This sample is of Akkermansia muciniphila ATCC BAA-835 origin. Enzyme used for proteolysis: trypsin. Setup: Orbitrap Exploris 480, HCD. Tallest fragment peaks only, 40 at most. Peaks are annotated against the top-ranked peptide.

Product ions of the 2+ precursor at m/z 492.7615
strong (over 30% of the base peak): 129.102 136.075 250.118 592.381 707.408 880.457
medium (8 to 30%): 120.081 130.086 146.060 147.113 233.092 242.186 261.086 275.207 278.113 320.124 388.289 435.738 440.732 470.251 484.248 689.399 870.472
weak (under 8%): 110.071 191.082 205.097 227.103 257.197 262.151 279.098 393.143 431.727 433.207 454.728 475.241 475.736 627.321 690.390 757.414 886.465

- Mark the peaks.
  - F immonium, 120.081
- y1-H2O, 129.102
- y1-NH3, 130.086
- Y immonium, 136.075
- y1, 147.113
- GF internal, 205.097
- LK internal, 242.186
- a2, 250.118
- y2-H2O, 257.197
- b2-NH3, 261.086
- y2, 275.207
- b2, 278.113
- YD internal, 279.098
- DGF internal, 320.124
- y3, 388.289
- b3, 393.143
- DGFL internal, 433.207
- y7 2+, 435.738
- precursor-NH3 2+, 484.248
- y5, 592.381
- y6-H2O, 689.399
- y6, 707.408
- y7, 870.472

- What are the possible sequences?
  NYDGFLKK [0.99]